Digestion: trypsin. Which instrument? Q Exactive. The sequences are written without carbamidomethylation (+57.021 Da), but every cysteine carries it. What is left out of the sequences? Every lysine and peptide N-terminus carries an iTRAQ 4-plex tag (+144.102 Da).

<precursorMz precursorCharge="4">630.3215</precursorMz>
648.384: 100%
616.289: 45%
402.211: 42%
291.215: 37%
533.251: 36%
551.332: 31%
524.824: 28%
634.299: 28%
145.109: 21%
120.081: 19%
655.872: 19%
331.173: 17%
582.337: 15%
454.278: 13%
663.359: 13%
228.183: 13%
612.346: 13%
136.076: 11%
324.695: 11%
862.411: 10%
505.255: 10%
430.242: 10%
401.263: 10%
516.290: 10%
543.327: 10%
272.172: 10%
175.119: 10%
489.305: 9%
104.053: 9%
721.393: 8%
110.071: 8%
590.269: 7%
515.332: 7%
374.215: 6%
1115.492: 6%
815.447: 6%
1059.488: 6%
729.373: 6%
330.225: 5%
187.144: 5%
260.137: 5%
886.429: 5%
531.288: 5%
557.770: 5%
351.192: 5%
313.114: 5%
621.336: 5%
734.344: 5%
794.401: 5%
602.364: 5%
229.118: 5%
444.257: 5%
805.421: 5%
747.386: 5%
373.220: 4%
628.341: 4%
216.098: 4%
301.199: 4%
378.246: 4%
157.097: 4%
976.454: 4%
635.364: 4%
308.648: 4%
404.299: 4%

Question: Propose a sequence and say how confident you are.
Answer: ADAMTLDGGTMFDAGKPPYK
Match confidence: near certain
Runners-up: none in contention

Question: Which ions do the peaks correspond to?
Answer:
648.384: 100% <y4>
616.289: 45% <b5-H2O>
402.211: 42% <b3>
291.215: 37% <y1>
533.251: 36% <b4>
551.332: 31% <y3>
524.824: 28% <y7(2+)>
634.299: 28% <b5>
145.109: 21% <intact tag>
120.081: 19% <Imm-F>
655.872: 19% <y9(2+)>
331.173: 17% <b2>
582.337: 15% <y8(2+)>
454.278: 13% <y2>
663.359: 13% <n/a>
228.183: 13% <n/a>
612.346: 13% <n/a>
136.076: 11% <Imm-Y>
324.695: 11% <y4(2+)>
862.411: 10% <b7>
505.255: 10% <a4>
430.242: 10% <n/a>
401.263: 10% <internal-AGK>
516.290: 10% <internal-DAGK>
543.327: 10% <n/a>
272.172: 10% <n/a>
175.119: 10% <n/a>
489.305: 9% <y6(2+)>
104.053: 9% <Imm-M>
721.393: 8% <y10(2+)>
110.071: 8% <n/a>
590.269: 7% <n/a>
515.332: 7% <n/a>
374.215: 6% <a3>
1115.492: 6% <n/a>
815.447: 6% <n/a>
1059.488: 6% <b10-H2O>
729.373: 6% <b6-H2O>
330.225: 5% <internal-GK>
187.144: 5% <n/a>
260.137: 5% <n/a>
886.429: 5% <n/a>
531.288: 5% <n/a>
557.770: 5% <n/a>
351.192: 5% <n/a>
313.114: 5% <n/a>
621.336: 5% <n/a>
734.344: 5% <n/a>
794.401: 5% <n/a>
602.364: 5% <n/a>
229.118: 5% <internal-LD>
444.257: 5% <n/a>
805.421: 5% <n/a>
747.386: 5% <b6>
373.220: 4% <n/a>
628.341: 4% <n/a>
216.098: 4% <internal-GGT>
301.199: 4% <n/a>
378.246: 4% <n/a>
157.097: 4% <n/a>
976.454: 4% <b9>
635.364: 4% <n/a>
308.648: 4% <n/a>
404.299: 4% <n/a>

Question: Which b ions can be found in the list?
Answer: b2, b3, b4, b5, b6, b7 and b9.

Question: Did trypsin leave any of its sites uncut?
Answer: No site was missed.

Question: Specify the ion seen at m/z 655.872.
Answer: The ion y9(2+) gives the peak at m/z 655.872; it corresponds to the last 9 residues (FDAGKPPYK), charge 2+.